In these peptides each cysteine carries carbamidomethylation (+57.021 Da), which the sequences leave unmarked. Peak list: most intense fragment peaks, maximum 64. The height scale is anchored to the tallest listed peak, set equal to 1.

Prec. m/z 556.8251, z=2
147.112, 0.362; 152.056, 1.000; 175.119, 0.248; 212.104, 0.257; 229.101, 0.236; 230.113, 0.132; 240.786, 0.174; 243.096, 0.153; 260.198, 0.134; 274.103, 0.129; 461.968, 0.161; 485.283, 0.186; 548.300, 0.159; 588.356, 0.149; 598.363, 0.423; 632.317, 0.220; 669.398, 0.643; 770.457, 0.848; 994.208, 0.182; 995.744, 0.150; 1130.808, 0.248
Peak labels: y1 (175.119), b3-H2O (212.104), b3 (230.113), y4 (485.283), y5 (598.363), y6 (669.398), y7 (770.457)
Plausible peptides:
1. GATLTALVPNR 0.99
Calculated monoisotopic mass: 1111.6350 Da
Share of listed intensity explained: 44%
Bonds covered: 6 of 10
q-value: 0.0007
Protein's organism: Caenorhabditis elegans
Observed mass: 1111.636 Da
Residues the ladder does not order: G1-T3, V8-N10

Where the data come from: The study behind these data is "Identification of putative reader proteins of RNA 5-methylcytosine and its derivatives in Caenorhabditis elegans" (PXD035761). Sample: Caenorhabditis elegans. Experimental condition: material: whole worm lysate, RNA bait pulldown; time: gravid adult; medium: NGM plates with E. coli HB101. The peptides result from digestion with trypsin. Measurements were performed with Q Exactive as the instrument. Note that fragments of known charge are reported as if singly charged.